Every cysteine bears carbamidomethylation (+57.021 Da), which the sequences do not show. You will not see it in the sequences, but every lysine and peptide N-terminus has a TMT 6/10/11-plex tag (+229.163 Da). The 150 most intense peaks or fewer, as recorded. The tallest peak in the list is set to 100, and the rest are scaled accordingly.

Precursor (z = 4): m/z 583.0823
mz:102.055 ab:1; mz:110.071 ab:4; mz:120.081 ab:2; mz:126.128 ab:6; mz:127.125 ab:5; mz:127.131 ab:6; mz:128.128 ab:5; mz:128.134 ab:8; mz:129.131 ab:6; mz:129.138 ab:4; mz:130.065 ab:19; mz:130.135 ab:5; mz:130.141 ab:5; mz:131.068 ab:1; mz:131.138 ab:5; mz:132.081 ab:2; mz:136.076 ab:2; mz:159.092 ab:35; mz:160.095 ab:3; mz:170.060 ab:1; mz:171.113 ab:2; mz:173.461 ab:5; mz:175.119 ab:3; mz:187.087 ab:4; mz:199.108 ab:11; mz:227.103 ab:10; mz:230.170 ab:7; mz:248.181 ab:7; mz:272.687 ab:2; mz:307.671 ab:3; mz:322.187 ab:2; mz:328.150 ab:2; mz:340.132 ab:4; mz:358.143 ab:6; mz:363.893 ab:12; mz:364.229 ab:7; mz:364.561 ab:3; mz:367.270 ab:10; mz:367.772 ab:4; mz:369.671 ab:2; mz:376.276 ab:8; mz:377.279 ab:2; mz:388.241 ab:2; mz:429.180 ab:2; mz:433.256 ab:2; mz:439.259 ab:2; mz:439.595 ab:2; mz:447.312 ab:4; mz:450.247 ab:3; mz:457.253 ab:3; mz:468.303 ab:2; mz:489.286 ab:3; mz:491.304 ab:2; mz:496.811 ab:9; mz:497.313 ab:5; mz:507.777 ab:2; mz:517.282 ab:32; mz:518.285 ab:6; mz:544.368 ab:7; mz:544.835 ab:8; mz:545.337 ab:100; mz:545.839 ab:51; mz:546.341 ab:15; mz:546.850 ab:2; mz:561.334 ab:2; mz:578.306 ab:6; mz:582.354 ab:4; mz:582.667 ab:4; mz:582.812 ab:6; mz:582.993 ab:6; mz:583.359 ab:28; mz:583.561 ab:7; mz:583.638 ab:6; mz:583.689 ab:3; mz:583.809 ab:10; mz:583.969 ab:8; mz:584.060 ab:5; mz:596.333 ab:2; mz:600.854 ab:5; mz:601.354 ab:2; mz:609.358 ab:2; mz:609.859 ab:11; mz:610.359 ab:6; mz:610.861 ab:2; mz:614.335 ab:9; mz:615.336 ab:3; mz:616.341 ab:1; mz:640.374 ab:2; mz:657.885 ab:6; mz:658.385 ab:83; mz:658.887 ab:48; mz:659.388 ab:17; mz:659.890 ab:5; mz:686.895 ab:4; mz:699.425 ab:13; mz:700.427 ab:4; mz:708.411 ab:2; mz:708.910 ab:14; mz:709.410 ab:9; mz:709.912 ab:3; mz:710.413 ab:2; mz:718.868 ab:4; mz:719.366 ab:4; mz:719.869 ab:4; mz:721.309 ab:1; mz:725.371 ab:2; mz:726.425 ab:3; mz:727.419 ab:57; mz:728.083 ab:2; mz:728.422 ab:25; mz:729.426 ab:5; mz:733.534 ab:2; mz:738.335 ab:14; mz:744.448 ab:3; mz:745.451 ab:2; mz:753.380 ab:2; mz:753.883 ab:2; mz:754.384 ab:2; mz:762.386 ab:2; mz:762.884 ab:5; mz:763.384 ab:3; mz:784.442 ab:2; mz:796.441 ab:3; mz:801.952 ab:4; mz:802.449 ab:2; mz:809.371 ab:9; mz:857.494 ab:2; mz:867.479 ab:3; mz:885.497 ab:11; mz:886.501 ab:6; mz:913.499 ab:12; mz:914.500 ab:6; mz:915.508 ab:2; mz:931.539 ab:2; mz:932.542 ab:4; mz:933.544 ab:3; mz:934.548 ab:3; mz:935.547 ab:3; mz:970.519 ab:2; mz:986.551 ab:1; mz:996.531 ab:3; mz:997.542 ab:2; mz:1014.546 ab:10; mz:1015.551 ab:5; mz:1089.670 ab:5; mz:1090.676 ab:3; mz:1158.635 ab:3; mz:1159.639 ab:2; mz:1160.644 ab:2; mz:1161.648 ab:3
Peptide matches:
1. GTEPLWTPEPGSDKK	secure
Monoisotopic mass: 2328.2934 Da | Cleavages seen: 12 of 14 | Measured neutral mass: 2328.300 Da | Stretches of unproven order: G1-T2, S12-D13
Interpreted peaks: immonium E = 102.055, tag reporter = 126.128, tag reporter = 127.125, tag reporter = 127.131, tag reporter = 128.128, tag reporter = 128.134, tag reporter = 129.131, tag reporter = 129.138, tag reporter = 130.135, tag reporter = 130.141, tag reporter = 131.138, immonium W = 159.092, immonium W iso1 = 160.095, int TP-CO = 171.113, int TP = 199.108, int EP = 227.103, cleaved tag = 230.170, int TEP = 328.150, y6 3+ = 363.893, y6 3+ iso1 = 364.229, y6 3+ iso2 = 364.561, y2 2+ = 367.270, y2 2+ iso1 = 367.772, y1 = 376.276, y1 iso1 = 377.279, b2 = 388.241, y8 3+ = 439.259, y8 3+ iso1 = 439.595, y4 2+ = 468.303, a3 = 489.286, y5 2+ = 496.811, y5 2+ iso1 = 497.313, b3 = 517.282, b3 iso1 = 518.285, y6 2+ = 545.337, y6 2+ iso1 = 545.839, y6 2+ iso2 = 546.341, y7-H2O 2+ = 600.854, y7-H2O 2+ iso1 = 601.354, y7 2+ = 609.859, y7 2+ iso1 = 610.359, y7 2+ iso2 = 610.861, b4 = 614.335, b4 iso1 = 615.336, b4 iso2 = 616.341, y8 2+ = 658.385, y8 2+ iso1 = 658.887, y8 2+ iso2 = 659.388, y8 2+ iso3 = 659.890, a5 = 699.425, a5 iso1 = 700.427, y9 2+ = 708.910, y9 2+ iso1 = 709.410, y9 2+ iso2 = 709.912, y9 2+ iso3 = 710.413, b5 = 727.419, b5 iso1 = 728.422, b5 iso2 = 729.426, y2 = 733.534, y10 2+ = 801.952, y10 2+ iso1 = 802.449, b6 = 913.499, b6 iso1 = 914.500, b6 iso2 = 915.508, a7 = 986.551, b7-H2O = 996.531, b7-H2O iso1 = 997.542, b7 = 1014.546, b7 iso1 = 1015.551, y6 = 1089.670, y6 iso1 = 1090.676

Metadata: The sample was sourced from Homo sapiens. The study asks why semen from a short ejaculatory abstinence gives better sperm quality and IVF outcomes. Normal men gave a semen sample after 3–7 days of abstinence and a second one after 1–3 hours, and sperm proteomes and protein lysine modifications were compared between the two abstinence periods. The sample: material: sperm from semen; clinical group: normal. Peptides were produced with trypsin as the protease. Fragment spectra were generated by HCD and measured on Orbitrap Fusion.